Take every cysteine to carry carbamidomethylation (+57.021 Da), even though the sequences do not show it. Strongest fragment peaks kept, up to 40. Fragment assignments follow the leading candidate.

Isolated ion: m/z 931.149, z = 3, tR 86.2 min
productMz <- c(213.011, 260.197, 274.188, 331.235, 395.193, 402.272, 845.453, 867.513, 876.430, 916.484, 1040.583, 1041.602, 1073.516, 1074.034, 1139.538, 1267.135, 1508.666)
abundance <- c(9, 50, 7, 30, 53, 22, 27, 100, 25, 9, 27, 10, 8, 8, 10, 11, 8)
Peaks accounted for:
- y2, 260.197
- y3, 331.235
- y4, 402.272
- y10, 1040.583
- b15++, 876.430
- b19++, 1073.516
- b13-NH3, 1508.666
- PPAE internal, 395.193
Match: (-17.03)-QQEIRDEEASRAEIIPPAEMLAAIK - tentative, 60%

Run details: This one is from Microbacterium sp. The sample: strain: HG3. Proteins were proteolysed with trypsin. Spectra were acquired on Q Exactive HF.